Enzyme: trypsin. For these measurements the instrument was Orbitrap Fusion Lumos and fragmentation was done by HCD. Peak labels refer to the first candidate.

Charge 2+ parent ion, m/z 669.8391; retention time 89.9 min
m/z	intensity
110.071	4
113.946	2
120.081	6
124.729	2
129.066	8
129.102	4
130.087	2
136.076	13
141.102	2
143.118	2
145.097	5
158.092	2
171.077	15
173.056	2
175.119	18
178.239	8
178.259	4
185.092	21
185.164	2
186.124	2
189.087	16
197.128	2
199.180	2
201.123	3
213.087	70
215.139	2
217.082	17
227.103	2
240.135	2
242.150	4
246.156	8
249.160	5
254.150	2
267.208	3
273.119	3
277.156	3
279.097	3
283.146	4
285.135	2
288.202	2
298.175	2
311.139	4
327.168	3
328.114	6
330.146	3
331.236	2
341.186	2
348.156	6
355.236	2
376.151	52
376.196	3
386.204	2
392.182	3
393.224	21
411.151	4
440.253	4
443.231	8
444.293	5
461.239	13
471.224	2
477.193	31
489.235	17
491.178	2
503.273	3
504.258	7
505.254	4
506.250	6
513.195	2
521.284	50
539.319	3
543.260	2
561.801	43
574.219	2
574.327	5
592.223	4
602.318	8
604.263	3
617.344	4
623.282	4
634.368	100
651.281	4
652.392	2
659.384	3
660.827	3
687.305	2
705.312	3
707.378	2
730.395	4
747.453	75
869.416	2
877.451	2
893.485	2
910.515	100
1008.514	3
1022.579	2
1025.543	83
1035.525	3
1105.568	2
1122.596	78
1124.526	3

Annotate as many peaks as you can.
* 175.119 = y1
* 246.156 = y2
* 393.224 = y3
* 521.284 = y4
* 634.368 = y5
* 747.453 = y6
* 910.515 = y7
* 1025.543 = y8
* 1122.596 = y9
* 561.801 = y9^2+
* 217.082 = b2
* 592.223 = b5
* 705.312 = b6
* 158.092 = y1-NH3
* 376.196 = y3-NH3
* 503.273 = y4-H2O
* 504.258 = y4-NH3
* 617.344 = y5-NH3
* 893.485 = y7-NH3
* 1008.514 = y8-NH3
* 1105.568 = y9-NH3
* 411.151 = b4-H2O
* 574.219 = b5-H2O
* 687.305 = b6-H2O
* 189.087 = a2
* 185.092 = internal DP-CO
* 213.087 = internal DP
* 242.150 = internal LQ
* 249.160 = internal YL-CO
* 277.156 = internal YL
* 279.097 = internal DY
* 328.114 = internal DPD
* 355.236 = internal LLQ
* 376.151 = internal PDY
* 392.182 = internal DYL
* 489.235 = internal PDYL
* 491.178 = internal DPDY
* 602.318 = internal PDYLL
* 120.081 = F immonium
* 136.076 = Y immonium

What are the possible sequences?
- TDPDYLLQFAR (99%)

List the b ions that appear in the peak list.
b2, b5 and b6.

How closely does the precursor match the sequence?
From the calculated m/z, 669.8381, an error of +1.6 ppm follows.

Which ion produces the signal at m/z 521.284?
m/z 521.284 is due to y4, that is, the last 4 residues (QFAR), charge 1+.